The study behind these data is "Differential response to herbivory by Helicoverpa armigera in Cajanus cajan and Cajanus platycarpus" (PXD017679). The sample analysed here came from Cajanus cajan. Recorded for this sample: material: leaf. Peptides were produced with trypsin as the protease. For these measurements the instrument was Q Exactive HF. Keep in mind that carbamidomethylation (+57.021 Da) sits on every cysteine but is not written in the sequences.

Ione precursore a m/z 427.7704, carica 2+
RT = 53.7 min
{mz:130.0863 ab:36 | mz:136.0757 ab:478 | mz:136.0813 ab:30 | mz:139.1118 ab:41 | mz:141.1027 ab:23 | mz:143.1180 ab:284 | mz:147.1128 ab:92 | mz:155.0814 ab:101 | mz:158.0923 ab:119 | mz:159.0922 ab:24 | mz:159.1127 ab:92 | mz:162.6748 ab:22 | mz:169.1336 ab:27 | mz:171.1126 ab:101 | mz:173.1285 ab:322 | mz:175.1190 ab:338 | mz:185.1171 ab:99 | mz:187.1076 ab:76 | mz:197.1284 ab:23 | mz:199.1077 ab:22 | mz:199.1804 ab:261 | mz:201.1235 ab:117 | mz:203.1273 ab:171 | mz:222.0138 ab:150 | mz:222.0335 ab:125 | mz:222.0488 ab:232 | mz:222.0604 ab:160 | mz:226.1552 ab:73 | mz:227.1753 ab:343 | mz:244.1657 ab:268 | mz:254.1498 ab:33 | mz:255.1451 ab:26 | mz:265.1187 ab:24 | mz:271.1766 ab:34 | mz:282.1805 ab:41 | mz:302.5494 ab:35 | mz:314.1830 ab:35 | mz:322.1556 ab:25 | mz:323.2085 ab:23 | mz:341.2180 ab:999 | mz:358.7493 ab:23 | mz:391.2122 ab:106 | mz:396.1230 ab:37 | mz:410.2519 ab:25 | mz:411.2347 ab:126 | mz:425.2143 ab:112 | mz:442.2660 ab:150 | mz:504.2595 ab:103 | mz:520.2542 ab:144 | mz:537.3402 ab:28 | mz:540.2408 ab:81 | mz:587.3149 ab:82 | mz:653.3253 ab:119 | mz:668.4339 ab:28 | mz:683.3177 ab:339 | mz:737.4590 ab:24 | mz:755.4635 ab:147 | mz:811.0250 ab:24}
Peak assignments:
y1	147.11
y2	244.17
y3	341.22
y4	442.27
y6	668.43
y7	755.46
b2	187.11
y1-NH3	130.09
y2-H2O	226.16
y3-H2O	323.21
y5-H2O	537.34
y7-H2O	737.46
b3-H2O	282.18
a2	159.11
Candidate: VSILTPPK, probability 0.99
Elemental formula: C40H71N9O11; Share of listed intensity explained: 29%; Source protein: D-2-hydroxyglutarate dehydrogenase, mitochondrial (KK1_013216, A0A151TIM3); Taxon: Cajanus cajan; Stretches of unproven order: none